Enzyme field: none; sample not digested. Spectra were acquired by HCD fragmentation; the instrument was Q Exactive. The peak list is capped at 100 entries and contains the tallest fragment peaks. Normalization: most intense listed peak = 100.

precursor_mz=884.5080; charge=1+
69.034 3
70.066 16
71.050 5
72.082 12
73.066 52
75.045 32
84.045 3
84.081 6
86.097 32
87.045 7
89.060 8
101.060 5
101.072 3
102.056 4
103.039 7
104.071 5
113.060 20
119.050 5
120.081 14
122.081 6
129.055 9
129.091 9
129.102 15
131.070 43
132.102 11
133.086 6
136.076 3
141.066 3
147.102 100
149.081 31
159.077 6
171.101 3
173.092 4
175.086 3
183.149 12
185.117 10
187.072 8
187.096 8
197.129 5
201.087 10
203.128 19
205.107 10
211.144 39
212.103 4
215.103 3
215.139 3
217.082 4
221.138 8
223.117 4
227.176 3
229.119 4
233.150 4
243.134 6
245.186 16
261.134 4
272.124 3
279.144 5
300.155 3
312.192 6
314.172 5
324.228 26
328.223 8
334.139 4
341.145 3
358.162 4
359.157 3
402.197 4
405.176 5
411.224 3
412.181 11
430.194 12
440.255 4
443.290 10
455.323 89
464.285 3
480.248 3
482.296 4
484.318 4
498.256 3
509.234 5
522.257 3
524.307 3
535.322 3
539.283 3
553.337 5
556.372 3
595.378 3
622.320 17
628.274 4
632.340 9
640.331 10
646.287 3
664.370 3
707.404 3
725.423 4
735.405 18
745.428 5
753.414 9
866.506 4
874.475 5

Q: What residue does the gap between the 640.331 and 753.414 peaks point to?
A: The spacing of 113.083 matches leucine or isoleucine (L/I), whose residue mass is 113.084.

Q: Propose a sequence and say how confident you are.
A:
- AEQTPILL (98%)

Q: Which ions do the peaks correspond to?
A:
* 70.066 = Imm-P
* 84.045 = Imm-E-H2O
* 86.097 = Imm-L/I
* 101.072 = Imm-Q
* 102.056 = Imm-E
* 132.102 = y1
* 173.092 = a2
* 201.087 = b2
* 227.176 = y2-H2O
* 245.186 = y2
* 312.192 = int(TPI)
* 324.228 = int(PIL)
* 341.145 = int(EQT-H2O)
* 359.157 = int(EQT)
* 402.197 = a4
* 412.181 = b4-H2O
* 430.194 = b4
* 455.323 = y4
* 509.234 = b5-H2O
* 556.372 = y5
* 622.320 = b6-H2O
* 640.331 = b6
* 725.423 = a7
* 735.405 = b7-H2O
* 753.414 = b7
* 866.506 = precursor-H2O

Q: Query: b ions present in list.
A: b2, b4, b6 and b7.

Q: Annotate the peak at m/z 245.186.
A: m/z 245.186 corresponds to y2, i.e. the last 2 residues (LL), charge 1+.

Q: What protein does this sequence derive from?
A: Leucine-rich PPR motif-containing protein, mitochondrial (LRPPRC, P42704), residues 1281 to 1288.